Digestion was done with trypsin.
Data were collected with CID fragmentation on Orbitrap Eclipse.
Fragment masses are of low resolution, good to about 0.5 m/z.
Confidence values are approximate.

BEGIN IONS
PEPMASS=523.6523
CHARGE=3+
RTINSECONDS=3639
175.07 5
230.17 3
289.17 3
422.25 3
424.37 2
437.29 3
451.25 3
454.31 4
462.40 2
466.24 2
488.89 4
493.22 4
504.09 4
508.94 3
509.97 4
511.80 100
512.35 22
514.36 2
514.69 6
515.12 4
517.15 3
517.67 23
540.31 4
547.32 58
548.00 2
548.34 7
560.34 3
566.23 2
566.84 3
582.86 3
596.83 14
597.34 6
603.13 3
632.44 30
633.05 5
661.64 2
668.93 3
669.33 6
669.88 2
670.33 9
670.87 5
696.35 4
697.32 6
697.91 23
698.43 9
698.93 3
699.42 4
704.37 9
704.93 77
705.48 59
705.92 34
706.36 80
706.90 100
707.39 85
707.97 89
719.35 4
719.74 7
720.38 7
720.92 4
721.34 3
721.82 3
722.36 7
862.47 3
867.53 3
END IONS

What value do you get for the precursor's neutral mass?
Neutral mass: 1567.935 Da; formula: (m/z − 1.00728) × 3.

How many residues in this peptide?
9 residues in total.

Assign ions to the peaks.
175.07 y1 | 511.80 b4 2+ | 517.67 prec-H2O 3+ | 547.32 y5 | 596.83 b6 2+ | 632.44 b7 2+ | 697.91 b8 2+

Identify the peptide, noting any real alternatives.
[+304.2071]-GK[+304.2071]LDGIAMR - 0.98

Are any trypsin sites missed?
Uncut after K2; total 1.

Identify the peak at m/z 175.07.
The signal at m/z 175.07 is annotated y1: the last residue (R), charge 1+.

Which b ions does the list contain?
b4, b6, b7 and b8.

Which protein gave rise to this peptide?
NAD-dependent glyceraldehyde-3-phosphate dehydrogenase (KY5_1871c, A0A291Q5A1), residues 226 to 234; it is shared, with other genes numbering 1.